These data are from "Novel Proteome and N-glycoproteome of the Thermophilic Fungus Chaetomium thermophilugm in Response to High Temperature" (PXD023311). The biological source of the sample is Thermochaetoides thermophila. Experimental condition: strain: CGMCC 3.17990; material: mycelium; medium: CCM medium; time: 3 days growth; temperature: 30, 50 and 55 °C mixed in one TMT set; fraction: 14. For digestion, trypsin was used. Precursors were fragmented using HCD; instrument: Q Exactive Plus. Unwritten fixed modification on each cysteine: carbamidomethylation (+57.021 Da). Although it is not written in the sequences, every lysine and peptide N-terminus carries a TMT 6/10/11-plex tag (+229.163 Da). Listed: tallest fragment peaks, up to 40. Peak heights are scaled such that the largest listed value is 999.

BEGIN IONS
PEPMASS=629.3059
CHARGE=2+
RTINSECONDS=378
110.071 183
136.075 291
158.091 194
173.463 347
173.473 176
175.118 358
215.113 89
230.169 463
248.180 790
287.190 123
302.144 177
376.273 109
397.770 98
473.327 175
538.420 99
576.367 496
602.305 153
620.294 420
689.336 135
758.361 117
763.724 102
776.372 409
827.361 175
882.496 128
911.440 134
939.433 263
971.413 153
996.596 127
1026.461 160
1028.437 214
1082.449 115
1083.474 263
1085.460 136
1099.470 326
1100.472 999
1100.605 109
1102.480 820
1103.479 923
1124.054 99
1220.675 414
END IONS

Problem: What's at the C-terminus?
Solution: R, arginine.

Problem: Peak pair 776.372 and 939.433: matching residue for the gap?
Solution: A gap of 163.061 fits tyrosine (Y), residue mass 163.063.

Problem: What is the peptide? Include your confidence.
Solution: GGSGGGSSYSGR 0.99

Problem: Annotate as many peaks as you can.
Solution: immonium Y = 136.075, y1-NH3 = 158.091, y1 = 175.118, y2-NH3 = 215.113, whole tag = 230.169, b1 = 287.190, y3-NH3 = 302.144, b6 = 602.305, precursor-H2O^2 = 620.294, b7 = 689.336, b8-H2O = 758.361, b8 = 776.372, y9 = 827.361, a9 = 911.440, b9 = 939.433, y11 = 971.413, b10 = 1026.461, b11 = 1083.474